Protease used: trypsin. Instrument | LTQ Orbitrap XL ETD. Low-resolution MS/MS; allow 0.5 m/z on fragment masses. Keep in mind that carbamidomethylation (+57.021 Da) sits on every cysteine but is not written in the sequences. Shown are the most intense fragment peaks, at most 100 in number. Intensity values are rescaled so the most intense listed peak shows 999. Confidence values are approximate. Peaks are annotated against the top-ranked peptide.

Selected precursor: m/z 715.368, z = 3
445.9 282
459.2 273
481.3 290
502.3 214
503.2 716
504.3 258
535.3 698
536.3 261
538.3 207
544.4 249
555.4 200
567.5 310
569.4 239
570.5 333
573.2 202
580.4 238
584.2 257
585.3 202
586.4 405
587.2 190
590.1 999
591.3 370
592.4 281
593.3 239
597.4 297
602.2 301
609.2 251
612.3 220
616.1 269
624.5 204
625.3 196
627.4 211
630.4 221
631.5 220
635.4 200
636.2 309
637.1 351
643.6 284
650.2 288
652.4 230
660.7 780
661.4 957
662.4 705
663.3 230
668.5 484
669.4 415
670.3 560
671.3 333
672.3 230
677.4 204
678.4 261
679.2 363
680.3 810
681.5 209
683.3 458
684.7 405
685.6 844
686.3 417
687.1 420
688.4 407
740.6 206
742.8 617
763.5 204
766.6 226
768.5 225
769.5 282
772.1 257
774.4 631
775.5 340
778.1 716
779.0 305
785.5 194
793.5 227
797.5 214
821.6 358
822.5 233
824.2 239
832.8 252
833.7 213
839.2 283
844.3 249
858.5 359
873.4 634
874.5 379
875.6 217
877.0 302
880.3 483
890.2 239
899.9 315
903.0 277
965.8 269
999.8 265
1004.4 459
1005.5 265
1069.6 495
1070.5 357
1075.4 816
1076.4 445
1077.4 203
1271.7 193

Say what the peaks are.
503.2,y4
661.4,y6 +AS
774.4,y7 +I
873.4,y8 +V
1069.6,y10 +PV
535.3,y10^2
635.4,y12^2 +EA
899.9,y17^2
459.2,b4
1004.4,b9
1075.4,b10 +A
538.3,b10^2
636.2,b12^2 +PV
685.6,b13^2 +V
778.1,b15^2 +IA
821.6,b16^2 +S
573.2,y5-17
742.8,b14^2 or y14^2
504.3,y4 isotope
775.5,y7 isotope
874.5,y8 isotope
1005.5,b9 isotope
1070.5,y10 isotope
1076.4,b10 isotope

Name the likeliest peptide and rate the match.
#1 ANCIDSTLEAPVVIASELNK | 99%

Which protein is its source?
rRNA 2'-O-methyltransferase fibrillarin (TCDM_04780, V5BFQ9), residues 258 to 277.

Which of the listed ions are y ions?
y4, y6, y7, y8, y10, y12 and y17.